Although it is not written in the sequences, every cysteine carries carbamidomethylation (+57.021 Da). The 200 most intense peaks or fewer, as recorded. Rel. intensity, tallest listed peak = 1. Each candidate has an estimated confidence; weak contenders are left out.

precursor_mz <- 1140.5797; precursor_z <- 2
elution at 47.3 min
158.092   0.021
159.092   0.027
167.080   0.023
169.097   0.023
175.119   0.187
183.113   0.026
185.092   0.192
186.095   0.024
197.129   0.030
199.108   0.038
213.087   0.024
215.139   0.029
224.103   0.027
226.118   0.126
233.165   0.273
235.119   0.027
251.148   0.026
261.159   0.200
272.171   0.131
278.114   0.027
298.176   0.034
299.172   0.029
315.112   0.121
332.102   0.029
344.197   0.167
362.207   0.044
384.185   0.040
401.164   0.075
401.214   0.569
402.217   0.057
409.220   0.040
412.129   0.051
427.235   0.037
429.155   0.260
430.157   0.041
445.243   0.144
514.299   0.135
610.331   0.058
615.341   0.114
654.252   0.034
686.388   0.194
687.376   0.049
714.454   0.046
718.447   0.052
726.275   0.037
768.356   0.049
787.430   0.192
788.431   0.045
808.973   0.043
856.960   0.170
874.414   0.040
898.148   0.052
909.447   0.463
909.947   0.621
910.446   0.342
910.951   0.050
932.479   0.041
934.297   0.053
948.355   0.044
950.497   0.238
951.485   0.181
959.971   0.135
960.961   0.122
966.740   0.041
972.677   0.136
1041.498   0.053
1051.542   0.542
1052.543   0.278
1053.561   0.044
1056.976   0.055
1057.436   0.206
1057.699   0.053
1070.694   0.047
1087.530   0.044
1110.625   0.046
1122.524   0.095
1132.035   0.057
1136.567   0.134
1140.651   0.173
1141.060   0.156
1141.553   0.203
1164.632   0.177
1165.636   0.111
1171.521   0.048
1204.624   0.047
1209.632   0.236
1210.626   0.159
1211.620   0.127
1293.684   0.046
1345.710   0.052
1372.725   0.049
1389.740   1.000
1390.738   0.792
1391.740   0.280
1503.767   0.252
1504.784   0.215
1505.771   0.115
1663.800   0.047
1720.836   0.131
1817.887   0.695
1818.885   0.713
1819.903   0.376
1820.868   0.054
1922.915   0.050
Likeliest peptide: FLTTPGCNPQLTYTATLPER (confidence 90%)
Mass error: +8.4 ppm | Share of listed intensity explained: 71% | Bonds covered: 16 of 19 | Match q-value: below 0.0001 | From protein: Ubiquitin carboxyl-terminal hydrolase 54 (USP54, Q70EL1) | Residues: 1556-1575 | Species: Homo sapiens | Measured neutral mass: 2279.145 Da | Residues whose order the peaks leave open: F1-L2, P9-Q10, P18-E19
Fragment assignments: y(1)-NH3 at 158.092 | y(1) at 175.119 | internal LT-H2O at 197.129 | internal TP at 199.108 | internal LT at 215.139 | internal PQ at 226.118 | a(2) at 233.165 | b(2) at 261.159 | internal PGC at 315.112 | internal GCN at 332.102 | b(3)-H2O at 344.197 | b(3) at 362.207 | y(3)-NH3 at 384.185 | y(3) at 401.214 | y(3) isotope at 402.217 | internal PGCN at 429.155 | internal PGCN isotope at 430.157 | b(4)-H2O at 445.243 | y(4) at 514.299 | y(5) at 615.341 | y(6) at 686.388 | y(7) at 787.430 | y(7) isotope at 788.431 | y(16)^2+ at 909.447 | y(16)^2+ isotope at 909.947 | y(16)^2+ 2nd isotope at 910.446 | y(16)^2+ 3rd isotope at 910.951 | y(8)-H2O at 932.479 | y(8) at 950.497 | y(17)^2+ at 959.971 | y(9) at 1051.542 | y(9) isotope at 1052.543 | y(10) at 1164.632 | y(10) isotope at 1165.636 | y(12)-NH3 at 1372.725 | y(12) at 1389.740 | y(12) isotope at 1390.738 | y(12) 2nd isotope at 1391.740 | y(13) at 1503.767 | y(13) isotope at 1504.784 | y(14) at 1663.800 | y(15) at 1720.836 | y(16) at 1817.887 | y(16) isotope at 1818.885 | y(16) 2nd isotope at 1819.903

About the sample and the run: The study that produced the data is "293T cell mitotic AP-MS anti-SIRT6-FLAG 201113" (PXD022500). Sample origin: Homo sapiens. The study asks how SIRT6 and the anaphase-promoting complex (APC/C) regulate each other during mitosis. HEK293T cells stably expressing FLAG-tagged SIRT6 or an empty vector were arrested in mitosis with paclitaxel, and anti-FLAG immunoprecipitates were analysed by affinity purification mass spectrometry to find SIRT6 interaction partners. Sample details: strain: HEK293T; material: cells; treatment: paclitaxel (mitotic arrest); time: mitosis; medium: DMEM with 10% fetal bovine serum; extract: anti-FLAG immunoprecipitation, in-gel digest. Proteolysis was carried out with trypsin. Instrument used: Q Exactive HF. Fragmentation used: HCD.